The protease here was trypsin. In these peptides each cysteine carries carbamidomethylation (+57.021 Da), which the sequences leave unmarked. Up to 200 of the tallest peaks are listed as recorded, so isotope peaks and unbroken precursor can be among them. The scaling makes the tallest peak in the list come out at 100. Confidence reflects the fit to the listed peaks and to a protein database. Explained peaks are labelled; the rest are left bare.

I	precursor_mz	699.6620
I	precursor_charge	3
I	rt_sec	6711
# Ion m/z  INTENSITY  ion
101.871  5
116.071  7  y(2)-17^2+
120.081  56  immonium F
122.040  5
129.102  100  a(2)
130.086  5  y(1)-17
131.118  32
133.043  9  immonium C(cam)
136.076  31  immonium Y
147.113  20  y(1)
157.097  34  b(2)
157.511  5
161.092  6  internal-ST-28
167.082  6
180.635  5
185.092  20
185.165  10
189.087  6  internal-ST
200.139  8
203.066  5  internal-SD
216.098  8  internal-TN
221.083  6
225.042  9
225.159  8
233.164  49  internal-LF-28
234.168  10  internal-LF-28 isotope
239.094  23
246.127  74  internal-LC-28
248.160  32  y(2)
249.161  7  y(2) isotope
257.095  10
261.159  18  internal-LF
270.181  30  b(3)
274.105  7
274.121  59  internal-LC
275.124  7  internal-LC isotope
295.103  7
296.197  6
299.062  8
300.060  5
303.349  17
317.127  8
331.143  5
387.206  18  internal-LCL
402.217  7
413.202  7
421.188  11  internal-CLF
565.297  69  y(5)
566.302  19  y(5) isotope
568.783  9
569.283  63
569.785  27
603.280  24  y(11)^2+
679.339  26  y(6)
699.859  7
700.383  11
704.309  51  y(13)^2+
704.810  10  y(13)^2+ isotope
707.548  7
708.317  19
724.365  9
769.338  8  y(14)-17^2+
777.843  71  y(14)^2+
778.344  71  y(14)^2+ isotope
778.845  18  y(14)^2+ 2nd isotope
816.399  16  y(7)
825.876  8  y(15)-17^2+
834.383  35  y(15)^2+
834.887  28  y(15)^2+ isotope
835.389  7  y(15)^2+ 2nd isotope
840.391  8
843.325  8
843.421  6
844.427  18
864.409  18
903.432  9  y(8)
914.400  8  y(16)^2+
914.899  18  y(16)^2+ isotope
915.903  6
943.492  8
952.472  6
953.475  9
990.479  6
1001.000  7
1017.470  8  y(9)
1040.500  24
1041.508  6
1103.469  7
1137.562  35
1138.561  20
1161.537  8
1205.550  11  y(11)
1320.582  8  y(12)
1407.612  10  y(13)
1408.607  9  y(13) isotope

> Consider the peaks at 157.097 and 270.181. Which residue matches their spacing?
A difference of 113.084 is observed; it matches leucine or isoleucine (L/I), residue mass 113.084.

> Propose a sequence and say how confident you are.
GVLCLFSDSTNSHNPGYTK
Confidence: very high, 99%

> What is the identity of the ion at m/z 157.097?
Ion b(2) is the peak at m/z 157.097: the first 2 residues (GV), charge 1+.

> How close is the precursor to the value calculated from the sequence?
Calculated m/z: 699.6617; error: +0.4 ppm.

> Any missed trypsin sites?
None.

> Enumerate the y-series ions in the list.
y1, y2, y5, y6, y7, y8, y9, y11, y12, y13, y14, y15 and y16.